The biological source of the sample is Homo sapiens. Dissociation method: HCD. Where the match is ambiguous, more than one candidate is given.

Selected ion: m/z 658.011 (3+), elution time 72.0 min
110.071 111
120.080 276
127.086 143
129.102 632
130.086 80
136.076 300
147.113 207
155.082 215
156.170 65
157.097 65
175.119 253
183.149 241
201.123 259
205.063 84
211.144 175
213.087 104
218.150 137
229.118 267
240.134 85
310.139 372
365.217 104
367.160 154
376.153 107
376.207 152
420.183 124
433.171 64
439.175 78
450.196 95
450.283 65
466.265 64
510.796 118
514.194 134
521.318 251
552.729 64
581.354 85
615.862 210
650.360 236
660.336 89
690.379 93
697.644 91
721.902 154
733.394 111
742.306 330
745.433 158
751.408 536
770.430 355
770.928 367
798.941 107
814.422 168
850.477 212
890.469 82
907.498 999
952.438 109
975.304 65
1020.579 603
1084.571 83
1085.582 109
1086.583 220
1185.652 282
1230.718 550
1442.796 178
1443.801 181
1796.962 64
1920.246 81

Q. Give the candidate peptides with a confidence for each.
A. VEM(ox)GPPDPILGVTEAFKR
Match confidence: 0.99

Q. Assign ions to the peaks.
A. imm(F) (120.080), internal-GP-CO (127.086), internal-GV-CO (129.102), internal-GP (155.082), internal-GV (157.097), y1 (175.119), internal-PI-CO (183.149), a2 (201.123), internal-M(ox)G (205.063), internal-PI (211.144), internal-PD (213.087), b2 (229.118), internal-PPD (310.139), internal-GPPD (367.160), b3 (376.153), y6²⁺ (376.207), b4 (433.171), y3 (450.283), y9²⁺ (510.796), y4 (521.318), y11²⁺ (615.862), y5 (650.360), y13²⁺ (721.902), y6-H2O (733.394), b7 (742.306), y6 (751.408), y14²⁺ (770.430), y14²⁺ 13C (770.928), y15²⁺ (798.941), y7 (850.477), y8-NH3 (890.469), y8 (907.498), b9 (952.438), y9 (1020.579), y11 (1230.718), y13 (1442.796), y13 13C (1443.801)

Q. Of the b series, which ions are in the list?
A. b2, b3, b4, b7 and b9.

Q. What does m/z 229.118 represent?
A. That's b2 at m/z 229.118, in other words the first 2 residues (VE), charge 1+.